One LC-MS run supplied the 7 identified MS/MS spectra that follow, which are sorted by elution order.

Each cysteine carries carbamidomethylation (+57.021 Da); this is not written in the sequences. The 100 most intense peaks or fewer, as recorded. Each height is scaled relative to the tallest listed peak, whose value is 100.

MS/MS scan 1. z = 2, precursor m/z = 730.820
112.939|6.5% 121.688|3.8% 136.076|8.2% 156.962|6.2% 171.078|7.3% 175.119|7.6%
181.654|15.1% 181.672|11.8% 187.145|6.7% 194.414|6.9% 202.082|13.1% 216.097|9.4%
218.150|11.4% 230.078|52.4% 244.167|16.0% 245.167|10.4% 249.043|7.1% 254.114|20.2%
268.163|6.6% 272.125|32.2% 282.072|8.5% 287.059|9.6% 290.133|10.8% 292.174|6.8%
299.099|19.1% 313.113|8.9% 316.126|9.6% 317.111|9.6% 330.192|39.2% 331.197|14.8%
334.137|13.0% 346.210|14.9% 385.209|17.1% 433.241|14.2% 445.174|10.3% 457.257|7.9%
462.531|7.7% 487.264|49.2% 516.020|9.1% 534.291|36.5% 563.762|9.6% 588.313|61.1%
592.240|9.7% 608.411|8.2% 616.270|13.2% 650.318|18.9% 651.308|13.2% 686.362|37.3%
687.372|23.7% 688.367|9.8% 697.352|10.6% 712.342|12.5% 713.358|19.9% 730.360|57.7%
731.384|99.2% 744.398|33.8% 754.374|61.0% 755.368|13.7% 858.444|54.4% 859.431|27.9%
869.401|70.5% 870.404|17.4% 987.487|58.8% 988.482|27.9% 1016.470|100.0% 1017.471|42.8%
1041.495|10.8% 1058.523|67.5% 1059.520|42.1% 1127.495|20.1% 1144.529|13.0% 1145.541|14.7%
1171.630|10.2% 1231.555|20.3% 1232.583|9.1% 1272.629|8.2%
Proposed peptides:
1. NDSQFDGYTSGAAK (prob. 0.99)
Marked peaks: 136.076 = immonium Y | 202.082 = a2 | 216.097 = int(SGA) | 218.150 = y2 | 230.078 = b2 | 299.099 = b3-H2O | 317.111 = b3 | 346.210 = y4 | 433.241 = y5 | 534.291 = y6 | 563.762 = y11-H2O++ | 592.240 = b5 | 697.352 = y7 | 754.374 = y8 | 869.401 = y9 | 870.404 = y9 isotope | 1016.470 = y10 | 1017.471 = y10 isotope | 1127.495 = y11-NH3 | 1144.529 = y11 | 1145.541 = y11 isotope | 1231.555 = y12
Probable second peptide in the scan: STTLAENGVTPSAGR, 2+, precursor 730.87. Ions: 175.119 = y1 | 290.133 = b3 | 487.264 = y5 | 588.313 = y6 | 744.398 = y8 | 858.444 = y9 | 987.487 = y10 | 1058.523 = y11

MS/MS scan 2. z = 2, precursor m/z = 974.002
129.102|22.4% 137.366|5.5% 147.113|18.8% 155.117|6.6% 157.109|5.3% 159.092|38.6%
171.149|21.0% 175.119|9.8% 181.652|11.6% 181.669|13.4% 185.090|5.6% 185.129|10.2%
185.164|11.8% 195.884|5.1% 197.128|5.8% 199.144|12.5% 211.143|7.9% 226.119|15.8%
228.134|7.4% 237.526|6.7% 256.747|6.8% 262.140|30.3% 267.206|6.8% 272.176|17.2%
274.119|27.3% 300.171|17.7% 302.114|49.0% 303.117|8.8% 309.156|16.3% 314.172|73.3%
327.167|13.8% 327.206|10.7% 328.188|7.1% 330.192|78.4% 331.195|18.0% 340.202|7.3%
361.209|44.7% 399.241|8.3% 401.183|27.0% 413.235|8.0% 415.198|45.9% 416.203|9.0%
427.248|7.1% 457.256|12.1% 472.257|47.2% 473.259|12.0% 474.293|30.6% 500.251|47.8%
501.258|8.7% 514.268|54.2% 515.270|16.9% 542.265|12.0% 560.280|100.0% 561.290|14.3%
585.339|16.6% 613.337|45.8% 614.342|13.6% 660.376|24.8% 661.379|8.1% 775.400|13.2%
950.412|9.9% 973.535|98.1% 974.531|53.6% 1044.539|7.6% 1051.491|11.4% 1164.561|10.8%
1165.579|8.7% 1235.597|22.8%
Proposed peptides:
1. SKAPGATVALTFQDPSGGSR (prob. 0.90)
Marked peaks: 157.109 = y1-H2O | 175.119 = y1 | 542.265 = y6-H2O | 560.280 = y6 | 585.339 = a7 | 613.337 = b7 | 614.342 = b7 isotope | 1051.491 = y10 | 1164.561 = y11 | 1235.597 = y12

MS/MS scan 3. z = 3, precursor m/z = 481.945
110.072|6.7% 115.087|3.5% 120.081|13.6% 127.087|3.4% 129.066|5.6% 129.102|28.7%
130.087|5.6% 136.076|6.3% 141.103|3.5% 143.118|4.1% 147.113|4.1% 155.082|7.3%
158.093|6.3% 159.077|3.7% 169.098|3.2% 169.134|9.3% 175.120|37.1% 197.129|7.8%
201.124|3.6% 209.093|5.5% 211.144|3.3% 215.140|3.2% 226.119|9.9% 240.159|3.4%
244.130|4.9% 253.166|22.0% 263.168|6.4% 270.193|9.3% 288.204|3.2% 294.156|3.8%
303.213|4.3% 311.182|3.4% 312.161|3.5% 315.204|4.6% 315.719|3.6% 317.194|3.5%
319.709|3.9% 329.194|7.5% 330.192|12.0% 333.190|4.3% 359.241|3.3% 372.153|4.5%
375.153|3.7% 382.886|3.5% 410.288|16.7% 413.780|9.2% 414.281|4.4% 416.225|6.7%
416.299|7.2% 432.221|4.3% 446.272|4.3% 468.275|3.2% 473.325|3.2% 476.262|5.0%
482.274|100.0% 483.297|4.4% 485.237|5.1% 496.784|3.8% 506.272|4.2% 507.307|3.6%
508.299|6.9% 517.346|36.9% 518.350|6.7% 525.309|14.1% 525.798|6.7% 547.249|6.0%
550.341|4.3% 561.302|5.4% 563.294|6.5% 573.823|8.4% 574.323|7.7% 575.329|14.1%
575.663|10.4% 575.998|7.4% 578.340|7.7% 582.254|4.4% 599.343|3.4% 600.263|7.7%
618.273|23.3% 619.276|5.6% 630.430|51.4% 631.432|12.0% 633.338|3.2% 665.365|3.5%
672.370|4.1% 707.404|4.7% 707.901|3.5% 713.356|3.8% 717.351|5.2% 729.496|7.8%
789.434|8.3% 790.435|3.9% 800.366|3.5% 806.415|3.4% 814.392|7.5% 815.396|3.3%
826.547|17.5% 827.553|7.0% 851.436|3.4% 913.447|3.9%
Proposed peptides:
1. DKTGTDPVITLKR (prob. 0.95)
Marked peaks: 158.093 = y1-NH3 | 175.120 = y1 | 226.119 = b2-H2O | 244.130 = b2 | 303.213 = y2 | 315.719 = y5++ | 375.153 = int(TGTD) | 413.780 = y7++ | 414.281 = y7++ isotope | 416.299 = y3 | 476.262 = precursor-NH3+++ | 485.237 = b5-H2O | 517.346 = y4 | 518.350 = y4 isotope | 600.263 = b6-H2O | 618.273 = b6 | 619.276 = b6 isotope | 630.430 = y5 | 631.432 = y5 isotope | 729.496 = y6 | 814.392 = b8 | 815.396 = b8 isotope | 826.547 = y7 | 827.553 = y7 isotope

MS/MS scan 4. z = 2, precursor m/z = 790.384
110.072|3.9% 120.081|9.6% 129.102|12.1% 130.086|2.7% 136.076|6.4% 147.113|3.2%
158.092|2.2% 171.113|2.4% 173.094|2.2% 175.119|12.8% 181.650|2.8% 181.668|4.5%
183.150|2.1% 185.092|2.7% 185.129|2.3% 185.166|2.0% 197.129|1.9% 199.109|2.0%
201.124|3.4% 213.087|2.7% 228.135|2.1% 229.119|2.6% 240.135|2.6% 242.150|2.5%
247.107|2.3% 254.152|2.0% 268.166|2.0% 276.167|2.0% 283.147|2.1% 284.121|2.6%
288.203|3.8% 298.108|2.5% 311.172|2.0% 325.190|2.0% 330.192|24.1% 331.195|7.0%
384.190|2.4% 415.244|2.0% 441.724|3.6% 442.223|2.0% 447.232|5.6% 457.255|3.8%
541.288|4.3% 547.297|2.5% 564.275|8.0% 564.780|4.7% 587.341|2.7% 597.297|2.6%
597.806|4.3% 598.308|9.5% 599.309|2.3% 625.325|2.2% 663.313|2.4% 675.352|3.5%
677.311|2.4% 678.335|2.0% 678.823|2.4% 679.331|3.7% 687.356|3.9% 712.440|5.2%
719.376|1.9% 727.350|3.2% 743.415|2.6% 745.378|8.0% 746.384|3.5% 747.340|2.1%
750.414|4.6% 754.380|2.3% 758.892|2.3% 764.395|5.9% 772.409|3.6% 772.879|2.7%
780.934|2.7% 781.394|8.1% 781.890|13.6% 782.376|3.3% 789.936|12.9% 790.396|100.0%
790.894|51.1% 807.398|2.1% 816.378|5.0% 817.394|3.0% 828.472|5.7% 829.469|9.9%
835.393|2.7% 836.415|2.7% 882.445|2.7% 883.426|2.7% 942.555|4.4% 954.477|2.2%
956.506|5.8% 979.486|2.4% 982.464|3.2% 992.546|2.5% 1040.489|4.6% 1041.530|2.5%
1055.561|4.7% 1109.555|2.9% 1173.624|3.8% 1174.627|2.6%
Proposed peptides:
1. [Gln->pyro-Glu]-QLLDSGTHFGHQTR (prob. 0.99)
Marked peaks: 110.072 = immonium H | 120.081 = immonium F | 158.092 = y1-NH3 | 175.119 = y1 | 197.129 = a2 | 276.167 = y2 | 441.724 = y7++ | 442.223 = y7++ isotope | 541.288 = y4 | 564.275 = y10++ | 564.780 = y10++ isotope | 597.297 = b6 | 598.308 = y5 | 599.309 = y5 isotope | 678.335 = y12++ | 727.350 = y6-H2O | 745.378 = y6 | 746.384 = y6 isotope | 781.394 = precursor-H2O++ | 781.890 = precursor-NH3++ | 807.398 = a8 | 817.394 = b8-H2O | 835.393 = b8 | 882.445 = y7 | 954.477 = a9 | 982.464 = b9 | 1040.489 = y9

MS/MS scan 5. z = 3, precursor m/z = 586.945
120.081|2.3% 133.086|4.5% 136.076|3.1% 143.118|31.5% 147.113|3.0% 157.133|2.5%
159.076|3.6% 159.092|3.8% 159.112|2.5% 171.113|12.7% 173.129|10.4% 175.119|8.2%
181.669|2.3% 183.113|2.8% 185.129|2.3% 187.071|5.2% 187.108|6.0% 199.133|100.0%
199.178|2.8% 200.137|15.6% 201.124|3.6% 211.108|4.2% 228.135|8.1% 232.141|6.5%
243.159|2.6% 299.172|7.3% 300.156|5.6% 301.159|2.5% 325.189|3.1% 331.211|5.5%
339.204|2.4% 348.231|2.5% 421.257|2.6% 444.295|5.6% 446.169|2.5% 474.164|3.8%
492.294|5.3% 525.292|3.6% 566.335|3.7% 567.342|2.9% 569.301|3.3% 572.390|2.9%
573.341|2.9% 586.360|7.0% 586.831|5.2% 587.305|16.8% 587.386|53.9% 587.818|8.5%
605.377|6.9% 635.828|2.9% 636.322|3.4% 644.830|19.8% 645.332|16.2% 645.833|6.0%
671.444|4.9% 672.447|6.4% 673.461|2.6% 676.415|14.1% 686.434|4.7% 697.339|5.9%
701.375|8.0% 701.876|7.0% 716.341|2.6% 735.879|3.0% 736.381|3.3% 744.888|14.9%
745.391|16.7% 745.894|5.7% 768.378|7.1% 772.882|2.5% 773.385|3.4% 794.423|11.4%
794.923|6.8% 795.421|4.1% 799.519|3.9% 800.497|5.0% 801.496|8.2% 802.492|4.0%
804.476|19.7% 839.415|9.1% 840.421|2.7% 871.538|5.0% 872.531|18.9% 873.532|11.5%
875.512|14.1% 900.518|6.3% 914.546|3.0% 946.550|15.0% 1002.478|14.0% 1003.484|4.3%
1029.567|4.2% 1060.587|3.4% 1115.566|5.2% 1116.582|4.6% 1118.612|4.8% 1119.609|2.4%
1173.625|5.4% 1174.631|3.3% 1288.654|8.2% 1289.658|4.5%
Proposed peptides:
1. AVDDGWLYAAGDVNHR (prob. 0.99)
Marked peaks: 136.076 = immonium Y | 143.118 = a2 | 159.092 = immonium W | 171.113 = b2 | 175.119 = y1 | 525.292 = y4 | 697.339 = y6 | 768.378 = y7 | 839.415 = y8 | 840.421 = y8 isotope | 1002.478 = y9 | 1003.484 = y9 isotope | 1115.566 = y10
Probable second peptide in the scan: AVVSIDGSDDLNKLVGR, 3+, precursor 586.65. Ions: 232.141 = y2 | 331.211 = y3 | 444.295 = y4 | 572.390 = y5 | 686.434 = y6 | 799.519 = y7 | 914.546 = y8 | 1029.567 = y9 | 1173.625 = y11 | 1288.654 = y12

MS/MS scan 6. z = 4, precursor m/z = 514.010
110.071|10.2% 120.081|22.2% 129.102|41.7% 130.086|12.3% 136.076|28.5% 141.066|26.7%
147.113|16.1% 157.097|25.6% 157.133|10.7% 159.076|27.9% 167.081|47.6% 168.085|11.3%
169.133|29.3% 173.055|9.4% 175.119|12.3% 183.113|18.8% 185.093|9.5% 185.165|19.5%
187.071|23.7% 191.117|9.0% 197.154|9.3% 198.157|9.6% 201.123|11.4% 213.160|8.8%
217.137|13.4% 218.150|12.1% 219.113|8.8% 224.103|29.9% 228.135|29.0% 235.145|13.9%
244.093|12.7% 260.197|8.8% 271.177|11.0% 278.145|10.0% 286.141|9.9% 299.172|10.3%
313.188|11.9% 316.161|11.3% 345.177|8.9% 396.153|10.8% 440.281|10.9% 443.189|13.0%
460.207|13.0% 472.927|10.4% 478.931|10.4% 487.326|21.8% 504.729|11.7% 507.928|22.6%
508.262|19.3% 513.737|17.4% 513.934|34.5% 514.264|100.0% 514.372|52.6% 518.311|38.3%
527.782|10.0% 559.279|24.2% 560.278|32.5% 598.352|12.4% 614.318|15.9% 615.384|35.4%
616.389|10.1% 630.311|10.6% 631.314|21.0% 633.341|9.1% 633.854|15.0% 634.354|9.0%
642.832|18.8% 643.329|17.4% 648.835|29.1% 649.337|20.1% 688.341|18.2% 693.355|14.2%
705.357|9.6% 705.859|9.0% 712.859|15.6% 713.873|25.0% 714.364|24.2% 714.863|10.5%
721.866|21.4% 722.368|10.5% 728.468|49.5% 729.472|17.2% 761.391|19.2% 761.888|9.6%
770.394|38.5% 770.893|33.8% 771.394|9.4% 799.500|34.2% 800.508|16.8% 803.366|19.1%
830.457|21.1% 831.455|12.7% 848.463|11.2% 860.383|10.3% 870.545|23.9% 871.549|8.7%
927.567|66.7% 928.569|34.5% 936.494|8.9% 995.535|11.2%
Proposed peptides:
1. GEVLDPGTGPGHHAIYYAAK (prob. 0.99)
Marked peaks: 110.071 = immonium H | 129.102 = y1-H2O | 130.086 = y1-NH3 | 136.076 = immonium Y | 147.113 = y1 | 159.076 = a2 | 187.071 = b2 | 201.123 = y2-NH3 | 218.150 = y2 | 271.177 = y3-H2O | 286.141 = b3 | 559.279 = b12++ | 614.318 = y11++ | 642.832 = y12++ | 643.329 = y12++ isotope | 693.355 = y13++ | 712.859 = y14-H2O++ | 721.866 = y14++ | 722.368 = y14++ isotope | 761.391 = y15-H2O++ | 761.888 = y15-H2O++ isotope | 770.394 = y15++ | 770.893 = y15++ isotope | 771.394 = y15++ 2nd isotope | 936.494 = y8
Probable second peptide in the scan: LMTAEFSKDPVFR, 3+, precursor 514.27. Ions: 175.119 = y1 | 518.311 = y4 | 633.341 = y5 | 848.463 = y7 | 995.535 = y8

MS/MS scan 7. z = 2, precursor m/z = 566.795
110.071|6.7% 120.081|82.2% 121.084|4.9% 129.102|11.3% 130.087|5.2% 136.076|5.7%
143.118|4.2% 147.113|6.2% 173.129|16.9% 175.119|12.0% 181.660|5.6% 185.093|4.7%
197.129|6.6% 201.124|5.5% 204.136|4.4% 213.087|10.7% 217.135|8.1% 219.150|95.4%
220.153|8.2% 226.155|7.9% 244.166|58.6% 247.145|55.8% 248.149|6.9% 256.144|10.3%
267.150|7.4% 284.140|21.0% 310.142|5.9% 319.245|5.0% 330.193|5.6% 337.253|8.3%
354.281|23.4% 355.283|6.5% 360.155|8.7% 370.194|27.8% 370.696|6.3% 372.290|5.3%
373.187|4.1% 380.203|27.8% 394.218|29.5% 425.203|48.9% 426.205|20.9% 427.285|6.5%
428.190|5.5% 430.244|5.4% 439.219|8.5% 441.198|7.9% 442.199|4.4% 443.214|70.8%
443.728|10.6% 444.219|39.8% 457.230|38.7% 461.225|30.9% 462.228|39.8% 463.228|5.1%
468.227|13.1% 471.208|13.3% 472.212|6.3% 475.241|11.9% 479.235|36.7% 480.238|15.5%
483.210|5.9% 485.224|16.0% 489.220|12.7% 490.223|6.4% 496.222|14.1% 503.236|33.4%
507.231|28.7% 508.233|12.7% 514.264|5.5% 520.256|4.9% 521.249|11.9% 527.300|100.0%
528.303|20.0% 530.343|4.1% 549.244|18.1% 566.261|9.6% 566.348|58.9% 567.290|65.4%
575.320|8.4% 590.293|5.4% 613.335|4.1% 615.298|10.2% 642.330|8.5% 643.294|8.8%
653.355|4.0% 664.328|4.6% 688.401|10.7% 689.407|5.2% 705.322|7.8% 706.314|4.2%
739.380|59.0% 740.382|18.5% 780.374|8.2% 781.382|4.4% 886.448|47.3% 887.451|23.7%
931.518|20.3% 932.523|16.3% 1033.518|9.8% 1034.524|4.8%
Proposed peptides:
1. VFFPDPWPK (prob. 0.99)
Marked peaks: 120.081 = immonium F | 121.084 = immonium F isotope | 129.102 = y1-H2O | 130.087 = y1-NH3 | 147.113 = y1 | 185.093 = int(PD-CO) | 213.087 = int(PD) | 219.150 = a2 | 220.153 = a2 isotope | 226.155 = y2-H2O | 244.166 = y2 | 247.145 = b2 | 248.149 = b2 isotope | 256.144 = int(PW-CO) | 284.140 = int(PW) | 310.142 = int(PDP) | 360.155 = int(FPD) | 370.194 = y6++ | 370.696 = y6++ isotope | 394.218 = b3 | 430.244 = y3 | 443.728 = y7++ | 496.222 = int(PDPW) | 527.300 = y4 | 528.303 = y4 isotope | 642.330 = y5 | 739.380 = y6 | 740.382 = y6 isotope | 886.448 = y7 | 887.451 = y7 isotope | 1033.518 = y8 | 1034.524 = y8 isotope

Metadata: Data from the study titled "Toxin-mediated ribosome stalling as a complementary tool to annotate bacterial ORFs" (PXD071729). The sample is from Mycobacterium tuberculosis H37Rv. For digestion, trypsin was used. Acquisition was done on Orbitrap Eclipse.